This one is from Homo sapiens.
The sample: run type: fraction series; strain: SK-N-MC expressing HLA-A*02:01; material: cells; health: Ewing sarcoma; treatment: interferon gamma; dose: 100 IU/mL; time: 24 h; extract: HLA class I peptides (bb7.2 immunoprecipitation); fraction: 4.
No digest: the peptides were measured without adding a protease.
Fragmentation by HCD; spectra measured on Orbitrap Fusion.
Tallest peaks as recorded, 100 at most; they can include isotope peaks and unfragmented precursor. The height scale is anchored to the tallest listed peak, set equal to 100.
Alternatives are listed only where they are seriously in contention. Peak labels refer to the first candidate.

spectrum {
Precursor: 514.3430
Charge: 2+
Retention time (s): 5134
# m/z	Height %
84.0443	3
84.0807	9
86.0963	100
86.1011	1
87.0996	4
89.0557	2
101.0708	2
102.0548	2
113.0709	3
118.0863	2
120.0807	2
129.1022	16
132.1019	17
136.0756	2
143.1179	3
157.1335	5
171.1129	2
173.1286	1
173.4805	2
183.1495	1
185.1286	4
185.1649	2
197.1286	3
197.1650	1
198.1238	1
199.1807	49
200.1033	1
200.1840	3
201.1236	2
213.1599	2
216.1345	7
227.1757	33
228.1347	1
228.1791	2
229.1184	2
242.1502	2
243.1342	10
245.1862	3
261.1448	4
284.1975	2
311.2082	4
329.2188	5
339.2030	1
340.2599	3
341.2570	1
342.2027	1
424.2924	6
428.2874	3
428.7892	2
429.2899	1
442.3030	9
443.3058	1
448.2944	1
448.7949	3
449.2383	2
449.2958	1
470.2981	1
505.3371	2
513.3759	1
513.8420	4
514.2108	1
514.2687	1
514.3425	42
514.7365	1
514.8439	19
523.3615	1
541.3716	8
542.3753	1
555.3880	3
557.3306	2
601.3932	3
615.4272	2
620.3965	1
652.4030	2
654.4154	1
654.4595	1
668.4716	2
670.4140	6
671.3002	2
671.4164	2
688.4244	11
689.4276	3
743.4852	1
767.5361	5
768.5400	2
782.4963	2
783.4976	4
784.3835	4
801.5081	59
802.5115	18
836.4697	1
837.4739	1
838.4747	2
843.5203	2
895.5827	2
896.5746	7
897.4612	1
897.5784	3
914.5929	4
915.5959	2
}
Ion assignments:
132.1019: y1+
261.1448: y2+
601.3932: y5+
688.4244: y6+
801.5081: y7+
914.5929: y8+
227.1757: b2+
340.2599: b3+
555.3880: b5+
668.4716: b6+
767.5361: b7+
896.5746: b8+
448.7949: b8++
243.1342: y2-H2O+
342.2027: y3-H2O+
670.4140: y6-H2O+
783.4976: y7-H2O+
199.1807: a2+
505.3371: prec-H2O++
514.3425: prec++
173.1286: LS-CO internal
185.1649: LV-CO internal
198.1238: SK-H2O internal
201.1236: LS internal
213.1599: LV internal
216.1345: SK internal
229.1184: VE internal
311.2082: LSK-H2O internal
329.2188: LSK internal
341.2570: KLV internal
428.2874: SKLV internal
442.3030: ILSK internal
470.2981: KLVE internal
84.0443: imm(E-H2O)
84.0807: imm(K-NH3)
86.0963: imm(L/I)
102.0548: imm(E)
87.0996: imm(L/I) M+1
200.1840: a2+ M+1
228.1791: b2+ M+1
429.2899: SKLV internal M+1
443.3058: ILSK internal M+1
449.2958: b8++ M+1
514.8439: prec++ M+1
671.4164: y6-H2O+ M+1
689.4276: y6+ M+1
768.5400: b7+ M+1
802.5115: y7+ M+1
897.5784: b8+ M+1
915.5959: y8+ M+1
Suggested sequence: IILSKLVEL [99%]
PTMs: none
Chemical formula: C49H90N10O13
Mass error: +2.5 ppm
Share of listed intensity explained: 80%
Cleavages seen: 8 of 8
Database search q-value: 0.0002
From protein: Exportin-T (XPOT, O43592)
Position in protein: 847-855
Organism: Homo sapiens
Measured neutral mass: 1026.671 Da
Residues whose order the peaks leave open: none